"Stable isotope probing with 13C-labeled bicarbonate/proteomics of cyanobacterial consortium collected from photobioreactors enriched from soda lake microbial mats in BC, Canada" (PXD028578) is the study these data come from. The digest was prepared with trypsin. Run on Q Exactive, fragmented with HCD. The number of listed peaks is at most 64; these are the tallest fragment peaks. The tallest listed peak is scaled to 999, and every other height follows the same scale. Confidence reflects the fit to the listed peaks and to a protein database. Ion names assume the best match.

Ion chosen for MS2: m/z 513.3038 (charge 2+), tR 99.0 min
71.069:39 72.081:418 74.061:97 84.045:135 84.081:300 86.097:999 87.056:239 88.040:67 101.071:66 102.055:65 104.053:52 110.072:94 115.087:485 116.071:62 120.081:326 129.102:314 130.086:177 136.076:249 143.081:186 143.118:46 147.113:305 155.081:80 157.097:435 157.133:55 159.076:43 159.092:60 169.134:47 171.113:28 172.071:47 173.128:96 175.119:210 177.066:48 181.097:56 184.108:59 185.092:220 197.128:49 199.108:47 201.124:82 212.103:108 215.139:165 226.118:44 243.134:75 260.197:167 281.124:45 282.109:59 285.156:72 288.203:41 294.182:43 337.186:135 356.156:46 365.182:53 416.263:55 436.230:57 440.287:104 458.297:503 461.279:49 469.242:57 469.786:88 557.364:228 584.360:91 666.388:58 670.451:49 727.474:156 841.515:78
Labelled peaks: 147.11 is y1 | 260.20 is y2 | 458.30 is y4 | 557.36 is y5 | 670.45 is y6 | 727.47 is y7 | 841.52 is y8 | 469.79 is y9(2+) | 185.09 is b2 | 356.16 is b4 | 469.24 is b5 | 129.10 is y1-18 | 130.09 is y1-17 | 440.29 is y4-18 | 461.28 is y9-17(2+) | 281.12 is b3-18 | 282.11 is b3-17 | 157.10 is a2 | 143.12 is internal GI-28 | 169.13 is internal VP-28 | 171.11 is internal GI | 172.07 is internal NG | 181.10 is internal PT-18 | 184.11 is internal PN-28 | 197.13 is internal VP | 199.11 is internal PT | 212.10 is internal PN | 215.14 is internal TL | 285.16 is internal NGI | 72.08 is immonium V | 74.06 is immonium T | 84.08 is immonium K-17 | 86.10 is immonium L/I | 87.06 is immonium N
ID: SPNGIVPTLK, very strong
Mods: none
Chemical formula: C46H80N12O14
Calculated monoisotopic mass: 1024.5917 Da
Mass error: +1.3 ppm
Explained intensity: 65%
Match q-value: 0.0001
Observed mass: 1024.593 Da
Order not fixed by the main ion series: P7-T8